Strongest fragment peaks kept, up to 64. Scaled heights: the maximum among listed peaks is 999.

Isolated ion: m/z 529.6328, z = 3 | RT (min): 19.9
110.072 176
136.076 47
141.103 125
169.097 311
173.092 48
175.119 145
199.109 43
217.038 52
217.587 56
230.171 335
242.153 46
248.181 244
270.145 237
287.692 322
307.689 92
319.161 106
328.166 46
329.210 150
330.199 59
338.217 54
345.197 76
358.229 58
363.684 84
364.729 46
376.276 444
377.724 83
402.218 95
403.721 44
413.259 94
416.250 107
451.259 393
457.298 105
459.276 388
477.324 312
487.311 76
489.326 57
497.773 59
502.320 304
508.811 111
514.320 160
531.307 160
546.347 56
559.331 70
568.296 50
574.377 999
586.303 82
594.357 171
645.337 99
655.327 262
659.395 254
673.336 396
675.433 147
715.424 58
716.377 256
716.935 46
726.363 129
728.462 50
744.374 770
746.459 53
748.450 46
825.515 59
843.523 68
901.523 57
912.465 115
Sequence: (+229.16)-DGPSSAPATPTK(+229.16) 99%
Modifications: a TMT 6/10/11-plex tag on the N-terminus and a TMT 6/10/11-plex tag on K12
Calculated monoisotopic mass: 1585.8717 Da
Matched intensity: 58%
Taxon: Rattus norvegicus
Measured neutral mass: 1585.877 Da
Order not fixed by the main ion series: P3-S4
Assignments: internal-AP-CO = 141.103 | internal-AP = 169.097 | internal-AT = 173.092 | internal-TP = 199.109 | intact tag = 230.171 | internal-PAT = 270.145 | y3++ = 287.692 | y4-H2O++ = 329.210 | y4++ = 338.217 | b1 = 345.197 | y5-H2O++ = 364.729 | y1 = 376.276 | b2 = 402.218 | y6-H2O++ = 413.259 | y2 = 477.324 | b4-H2O = 568.296 | y3 = 574.377 | b4 = 586.303 | a5 = 645.337 | b5-H2O = 655.327 | b5 = 673.336 | a6 = 716.377 | b6-H2O = 726.363 | b6 = 744.374 | y5 = 746.459 | y6 = 843.523 | b8 = 912.465

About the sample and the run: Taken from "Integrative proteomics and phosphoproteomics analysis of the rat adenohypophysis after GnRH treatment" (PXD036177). Biological source: Rattus norvegicus. Recorded for this sample: material: adenohypophysis; multiplexed conditions: negative control and GnRH (gonadorelin) treated. The enzyme used for digestion was trypsin. Spectra were acquired by HCD fragmentation; the instrument was Q Exactive HF.